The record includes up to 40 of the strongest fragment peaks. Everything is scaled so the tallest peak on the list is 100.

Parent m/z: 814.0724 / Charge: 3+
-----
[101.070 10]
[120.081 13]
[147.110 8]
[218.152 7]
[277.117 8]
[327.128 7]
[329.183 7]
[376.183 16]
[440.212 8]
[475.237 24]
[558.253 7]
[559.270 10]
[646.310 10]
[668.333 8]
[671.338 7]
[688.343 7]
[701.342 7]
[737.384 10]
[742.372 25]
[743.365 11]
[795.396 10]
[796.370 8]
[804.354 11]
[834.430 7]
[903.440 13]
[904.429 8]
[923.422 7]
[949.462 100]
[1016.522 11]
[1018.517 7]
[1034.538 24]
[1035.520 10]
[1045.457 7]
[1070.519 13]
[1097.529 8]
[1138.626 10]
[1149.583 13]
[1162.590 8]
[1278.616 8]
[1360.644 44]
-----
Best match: FPSFNLQSLQESLPDFENLSK (prob. 90%)
Molecular formula: C111H166N26O36 | Theoretical neutral mass: 2439.1958 Da | Precursor error: -0.2 ppm | Explained intensity: 62% | Bond coverage: 7 of 20 | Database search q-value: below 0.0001 | Order taken from the database: F1-Q7, S8-L9, S12-L13, P14-D15, F16-S20
Fragment assignments: Imm-Q (101.070), Imm-F (120.081), y1 (147.110), FE internal (277.117), LQS internal (329.183), y8 2+ (475.237), b6-H2O (688.343), y6 (737.384), y14-NH3 2+ (795.396), b7 (834.430), b8-H2O (903.440), b8-NH3 (904.429), y8 (949.462), b9-H2O (1016.522), b9 (1034.538), y10 (1149.583), b10 (1162.590), y11 (1278.616), b12-H2O (1360.644)

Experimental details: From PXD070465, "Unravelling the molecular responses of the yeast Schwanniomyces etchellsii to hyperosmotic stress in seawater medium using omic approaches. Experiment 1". Experimental condition: organism: Schwanniomyces etchellsii; strain: CECT 11406; material: yeast cells. The proteins were cleaved with trypsin. Analysis was carried out on TripleTOF 6600+.